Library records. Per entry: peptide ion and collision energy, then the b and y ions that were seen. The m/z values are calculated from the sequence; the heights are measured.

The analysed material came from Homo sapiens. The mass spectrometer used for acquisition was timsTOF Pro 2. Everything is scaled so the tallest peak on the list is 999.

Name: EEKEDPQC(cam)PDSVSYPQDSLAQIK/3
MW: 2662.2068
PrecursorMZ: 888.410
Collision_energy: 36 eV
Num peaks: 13
500.277 867 y9++
508.703 509 b8++
631.257 397 b5+
659.409 999 y6+
707.793 906 b12++
774.436 504 y7+
824.415 446 y15++
832.841 568 b14++
999.547 113 y9+
1016.399 700 b8+
1162.610 372 y10+
1203.068 788 y21++
1249.642 573 y11+

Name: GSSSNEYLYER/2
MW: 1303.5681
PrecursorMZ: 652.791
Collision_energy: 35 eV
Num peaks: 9
304.162 470 y2+
467.225 953 y3+
580.309 999 y4+
743.372 754 y5+
872.415 655 y6+
986.458 430 y7+
1001.421 900 b9+
1073.490 589 y8+
1160.522 529 y9+

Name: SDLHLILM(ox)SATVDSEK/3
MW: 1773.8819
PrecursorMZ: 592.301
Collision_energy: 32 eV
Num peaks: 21
339.669 372 y6++
363.187 571 y3+
396.734 456 b7++
453.209 435 b4+
470.252 394 b8++
478.214 404 y4+
492.221 311 y9++
513.768 344 b9++
548.763 400 y10++
566.293 216 b5+
577.283 707 y5+
605.305 316 y11++
678.330 999 y6+
679.377 819 b6+
749.368 184 y7+
750.374 225 b14++
792.461 528 b7+
836.400 949 y8+
939.497 166 b8+
983.435 136 y9+
1026.529 257 b9+

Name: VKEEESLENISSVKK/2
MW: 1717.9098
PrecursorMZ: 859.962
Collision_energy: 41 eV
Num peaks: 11
486.256 492 b4+
548.340 974 y5+
615.298 934 b5+
815.415 763 b7+
904.510 391 y8+
944.457 497 b8+
1017.594 999 y9+
1058.500 346 b9+
1104.626 447 y10+
1233.668 477 y11+
1362.711 437 y12+

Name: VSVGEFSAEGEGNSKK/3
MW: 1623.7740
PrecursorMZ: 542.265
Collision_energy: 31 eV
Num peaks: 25
275.208 683 y2+
286.176 398 b3+
362.240 353 y3+
424.709 649 y8++
460.228 85 y9++
472.240 285 b5+
476.283 282 y4+
503.744 449 y10++
533.304 404 y5+
577.278 731 y11++
619.309 299 b6+
641.799 758 y12++
662.347 972 y6+
670.310 999 y13++
719.368 595 y7+
719.844 408 y14++
763.360 731 y15++
777.378 428 b8+
848.411 914 y8+
906.420 68 b9+
919.448 343 y9+
1006.480 309 y10+
1153.548 425 y11+
1339.612 486 y13+
1350.581 126 b14+

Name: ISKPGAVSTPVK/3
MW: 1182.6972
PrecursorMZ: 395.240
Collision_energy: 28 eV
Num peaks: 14
315.695 516 y6++
343.234 417 y3+
421.243 106 b9++
428.250 599 y9++
444.282 415 y4+
483.293 243 b5+
492.298 475 y10++
531.314 602 y5+
535.814 496 y11++
554.330 83 b6+
630.382 402 y6+
701.419 248 y7+
758.441 316 y8+
855.493 999 y9+

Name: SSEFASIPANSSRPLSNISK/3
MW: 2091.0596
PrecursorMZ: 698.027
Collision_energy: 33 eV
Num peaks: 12
331.198 196 y6++
451.182 494 b4+
522.219 922 b5+
548.304 726 y5+
637.347 912 y12++
685.873 598 y13++
742.415 216 y14++
785.931 767 y15++
821.450 561 y16++
894.984 999 y17++
959.505 196 y18++
1370.739 360 y13+

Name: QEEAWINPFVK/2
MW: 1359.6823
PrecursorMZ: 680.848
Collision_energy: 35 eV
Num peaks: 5
387.151 999 b3+
490.302 252 y4+
604.345 314 y5+
717.429 406 y6+
903.509 320 y7+